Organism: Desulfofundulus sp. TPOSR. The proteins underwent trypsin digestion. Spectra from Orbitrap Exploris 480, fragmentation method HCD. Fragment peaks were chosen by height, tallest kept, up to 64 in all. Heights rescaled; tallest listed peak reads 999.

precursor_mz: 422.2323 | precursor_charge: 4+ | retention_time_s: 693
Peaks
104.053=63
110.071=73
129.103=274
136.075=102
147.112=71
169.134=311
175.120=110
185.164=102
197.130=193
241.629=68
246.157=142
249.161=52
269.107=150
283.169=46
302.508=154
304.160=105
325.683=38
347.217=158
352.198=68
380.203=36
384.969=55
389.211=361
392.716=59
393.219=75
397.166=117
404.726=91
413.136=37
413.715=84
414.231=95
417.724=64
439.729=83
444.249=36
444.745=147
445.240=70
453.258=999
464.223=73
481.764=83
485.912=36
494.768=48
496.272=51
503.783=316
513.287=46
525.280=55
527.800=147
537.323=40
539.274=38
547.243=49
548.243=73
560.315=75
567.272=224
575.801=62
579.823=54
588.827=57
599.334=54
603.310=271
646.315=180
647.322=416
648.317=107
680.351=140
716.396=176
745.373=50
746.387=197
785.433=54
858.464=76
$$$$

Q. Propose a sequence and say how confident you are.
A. MHQLGLTPDRPHRK (prob. 99%)

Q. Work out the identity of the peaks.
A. 147.112 y1+ | 537.323 y4+ | 347.217 y5++ | 404.726 y6++ | 453.258 y7++ | 302.508 y7+++ | 503.783 y8++ | 560.315 y9++ | 588.827 y10++ | 269.107 b2+ | 397.166 b3+ | 567.272 b5+ | 680.351 b6+ | 439.729 b8++ | 129.103 y1-H2O+ | 444.249 y7-H2O++ | 444.745 y7-NH3++ | 494.768 y8-H2O++ | 579.823 y10-H2O++ | 539.274 a5+ | 417.724 p-H2O++++ | 104.053 immonium M | 110.071 immonium H